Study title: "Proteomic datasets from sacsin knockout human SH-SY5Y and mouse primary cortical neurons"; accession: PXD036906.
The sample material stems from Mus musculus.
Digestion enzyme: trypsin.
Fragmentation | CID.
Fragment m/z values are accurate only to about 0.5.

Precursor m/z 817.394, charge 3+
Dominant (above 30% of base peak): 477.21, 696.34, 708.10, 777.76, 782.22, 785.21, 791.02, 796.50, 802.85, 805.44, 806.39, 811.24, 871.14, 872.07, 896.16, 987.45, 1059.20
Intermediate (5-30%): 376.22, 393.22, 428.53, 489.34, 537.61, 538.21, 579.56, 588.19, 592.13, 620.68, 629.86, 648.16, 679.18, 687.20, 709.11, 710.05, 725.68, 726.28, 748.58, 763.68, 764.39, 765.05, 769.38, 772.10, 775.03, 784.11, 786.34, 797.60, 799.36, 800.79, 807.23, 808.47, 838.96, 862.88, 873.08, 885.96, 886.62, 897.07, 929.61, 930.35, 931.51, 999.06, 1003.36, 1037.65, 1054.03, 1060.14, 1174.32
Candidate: [+229.1629]-FTIGHAW[+31.9898]TTDYGC[+57.0215]SDTK[+229.1629], probability 0.85
Mods: a TMT 6/10/11-plex tag on the N-terminus, dioxidation on W7, carbamidomethylation on C13 and a TMT 6/10/11-plex tag on K17 | Molecular formula: C102[13C]8H162N24[15N]2O35S | Theoretical neutral mass: 2449.1626 Da | Explained intensity: 45% | Bonds covered: 12 of 16 | From protein: Prolyl endopeptidase (Prep, Q9QUR6) | Position in protein: 589-605
Matched peaks: y1 = 376.22 | b5^2 = 393.22 | b6^2 = 428.53 | y2 = 477.21 | b7^2 = 537.61 | b8^2 or y8^2 = 588.19 | y3 = 592.13 | y14^3 = 620.68 | b4 = 648.16 | y4 = 679.18 | b10-H2O^2 = 687.20 | b10^2 = 696.34 | b11^2 = 777.76 | b5 = 785.21 | b5 isotope = 786.34 | parent-H2O^3 = 811.24 | b13^2 = 886.62 | y6 = 896.16 | y6 isotope = 897.07 | y14^2 or b14^2 = 930.35 | b15^2 = 987.45 | y16^2 or b16^2 = 1037.65 | y7 = 1059.20 | y7 isotope = 1060.14 | y8 = 1174.32